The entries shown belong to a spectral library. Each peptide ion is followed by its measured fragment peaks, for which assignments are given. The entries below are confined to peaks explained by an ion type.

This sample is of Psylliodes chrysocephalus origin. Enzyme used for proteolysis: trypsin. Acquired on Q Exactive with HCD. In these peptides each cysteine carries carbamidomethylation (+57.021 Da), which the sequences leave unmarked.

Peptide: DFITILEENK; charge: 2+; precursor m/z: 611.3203
86.0969|72 "immonium L/I"
102.0552|9 "immonium E"
120.0810|22 "immonium F"
129.1024|18 "y1-H2O"
147.1128|8 "y1"
187.1441|9 "internal-IT-CO"
197.1287|8 "internal-IT-H2O"
215.1388|18 "internal-IT"
235.1075|100 "a2"
243.1331|7 "internal-LE"
244.1297|5 "y2-NH3"
261.1556|19 "y2"
263.1024|76 "b2"
310.2115|5 "internal-ITI-H2O"
328.2216|5 "internal-ITI"
372.1835|12 "y3-H2O"
376.1863|12 "b3"
390.1983|12 "y3"
457.2655|4 "internal-TILE"
459.2237|16 "b4-H2O"
477.2328|8 "b4"
501.2297|5 "y4-H2O"
519.2405|16 "y4"
572.3066|5 "b5-H2O"
632.3243|31 "y5"
745.4091|23 "y6"
846.4565|56 "y7"
959.5445|16 "y8"
How sure: 0.99

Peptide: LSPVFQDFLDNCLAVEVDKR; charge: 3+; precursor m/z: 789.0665
169.1337|88 "internal-PV-CO"
173.1286|30 "a2"
175.1192|35 "y1"
197.1286|60 "internal-PV"
201.1232|36 "b2"
229.1190|13 "internal-LD"
230.0775|30 "internal-DN"
244.0921|13 "internal-QD"
276.1333|15 "internal-FQ"
280.1643|14 "b3-H2O"
284.1589|12 "internal-SPV"
303.2141|88 "y2"
344.1966|21 "internal-PVF"
391.1589|15 "internal-FQD"
408.7295|13 "y7^2+"
418.2395|14 "y3"
472.2558|14 "internal-PVFQ"
517.3057|19 "y4"
587.2792|19 "internal-PVFQD"
646.3510|55 "y5"
659.8233|7 "y11^2+"
716.3598|15 "y12^2+"
722.3621|50 "y18^3+"
745.4243|76 "y6"
816.4580|100 "y7"
847.4183|54 "y14^2+"
902.9407|27 "y15-NH3^2+"
911.4413|27 "y15^2+"
929.5458|33 "y8"
984.9801|97 "y16^2+"
1034.5037|20 "y17^2+"
1083.0432|26 "y18^2+"
1089.5594|12 "y9"
1203.6125|25 "y10"
1318.6438|26 "y11"
1431.7018|14 "y12"
How sure: 0.99

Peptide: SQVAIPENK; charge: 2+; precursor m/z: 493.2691
70.0658|8 "immonium P"
72.0815|4 "immonium V"
84.0451|3 "immonium E-H2O"
84.0814|7 "immonium K-NH3"
86.0969|72 "immonium L/I"
102.0556|4 "immonium E"
129.1023|24 "y1-H2O"
130.0864|5 "y1-NH3"
147.1129|12 "y1"
188.1029|5 "a2"
198.0875|4 "b2-H2O"
199.0717|13 "b2-NH3"
216.0979|100 "b2"
227.1027|5 "internal-PE"
261.1555|18 "y2"
298.1395|4 "b3-NH3"
315.1664|19 "b3"
341.1466|6 "internal-PEN"
369.1771|4 "b4-NH3"
386.2029|9 "b4"
440.7461|4 "y8-H2O^2+"
469.2385|4 "y4-H2O"
470.2253|5 "y4-NH3"
487.2509|74 "y4"
600.3328|10 "y5"
671.3725|21 "y6"
770.4407|23 "y7"
How sure: 0.99

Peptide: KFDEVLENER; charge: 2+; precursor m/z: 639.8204
101.1080|10 "a1"
102.0553|3 "immonium E"
120.0814|9 "immonium F"
175.1190|26 "y1"
245.0765|8 "internal-DE"
258.1600|6 "b2-H2O"
259.1429|9 "b2-NH3"
276.1698|18 "b2"
304.1609|7 "y2"
373.1869|7 "b3-H2O"
391.1989|17 "b3"
392.1436|6 "internal-FDE"
418.2039|19 "y3"
502.2257|5 "b4-H2O"
520.2424|5 "b4"
547.2473|23 "y4"
591.3121|8 "a5"
619.3152|10 "b5"
630.8173|15 "p-H2O^2+"
631.3078|39 "p-NH3^2+"
660.3307|50 "y5"
759.4001|33 "y6"
888.4417|41 "y7"
1003.4697|100 "y8"
1150.5386|92 "y9"
How sure: 0.99

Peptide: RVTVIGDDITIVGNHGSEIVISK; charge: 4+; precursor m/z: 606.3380
215.1389|27 "y4-NH3^2+"
234.1448|33 "y2"
288.0839|15 "internal-GDD"
347.2306|14 "y3"
456.2938|46 "b4"
535.7963|13 "b10^2+"
569.3787|31 "b5"
570.8046|28 "y11^2+"
620.3384|68 "y12^2+"
676.8788|26 "y13^2+"
727.4060|62 "b14^2+"
741.4285|15 "b7"
832.4811|13 "y8"
856.4532|100 "b8"
969.5354|14 "b9"
1052.5786|11 "b10-H2O"
How sure: 0.99

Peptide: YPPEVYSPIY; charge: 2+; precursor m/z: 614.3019
86.0970|48 "immonium L/I"
102.0549|4 "immonium E"
136.0757|71 "immonium Y"
182.0812|100 "y1"
183.1490|23 "internal-PI-CO"
185.0914|4 "internal-SP"
211.1440|17 "internal-PI"
233.1284|12 "a2"
261.1223|14 "b2"
295.1637|4 "y2"
298.1752|5 "internal-SPI"
324.1548|15 "internal-PPE"
326.1722|6 "internal-PEV"
392.2167|10 "y3"
423.2235|23 "internal-PPEV"
487.2147|7 "b4"
558.2949|8 "a5"
586.2864|30 "b5"
673.3218|8 "internal-PPEVYS"
749.3501|11 "b6"
818.3727|44 "b7-H2O"
836.3809|44 "b7"
1046.5273|6 "b9"
How sure: 0.99